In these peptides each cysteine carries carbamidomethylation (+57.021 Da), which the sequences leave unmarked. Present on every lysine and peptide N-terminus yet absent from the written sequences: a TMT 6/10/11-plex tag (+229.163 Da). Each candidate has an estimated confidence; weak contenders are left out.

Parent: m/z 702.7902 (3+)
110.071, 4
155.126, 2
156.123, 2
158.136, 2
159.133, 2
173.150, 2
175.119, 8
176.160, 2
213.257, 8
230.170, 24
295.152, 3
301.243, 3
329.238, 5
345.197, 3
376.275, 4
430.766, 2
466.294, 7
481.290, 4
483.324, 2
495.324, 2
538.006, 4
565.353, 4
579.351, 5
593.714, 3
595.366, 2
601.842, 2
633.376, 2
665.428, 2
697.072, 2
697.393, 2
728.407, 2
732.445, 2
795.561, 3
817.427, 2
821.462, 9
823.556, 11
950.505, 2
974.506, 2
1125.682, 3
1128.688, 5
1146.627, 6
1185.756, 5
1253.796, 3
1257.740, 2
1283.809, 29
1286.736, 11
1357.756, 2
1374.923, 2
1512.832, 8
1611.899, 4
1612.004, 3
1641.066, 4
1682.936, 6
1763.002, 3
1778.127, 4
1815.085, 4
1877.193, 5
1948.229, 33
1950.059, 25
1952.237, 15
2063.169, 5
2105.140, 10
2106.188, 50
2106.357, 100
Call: VHKPPKVQEK
How sure: firm
Modifications: only the fixed ones
Calculated mass: 2105.3496 Da
Share of listed intensity explained: 41%
Bonds covered: 6 of 9
Order taken from the database: P4-K6, Q8-E9
Labelled peaks:
110.071: imm(H)
230.170: tag ion
301.243: a1+
329.238: b1+
376.275: y1+
466.294: b2+
633.376: y3+
732.445: y4+
795.561: a3+
823.556: b3+
1283.809: y7+
1374.923: b6+
1641.066: y8+
1778.127: y9+
2106.357: parent+

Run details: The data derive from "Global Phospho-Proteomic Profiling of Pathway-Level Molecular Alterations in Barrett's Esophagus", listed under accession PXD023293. The origin of the sample is Homo sapiens. Sample details: material: esophageal biopsy; multiplexed: Barrett's esophagus, paired adjacent normal and non-Barrett's control biopsies. Proteins were digested with trypsin. Which instrument? Q Exactive HF-X. Note that fragments of known charge are reported as if singly charged.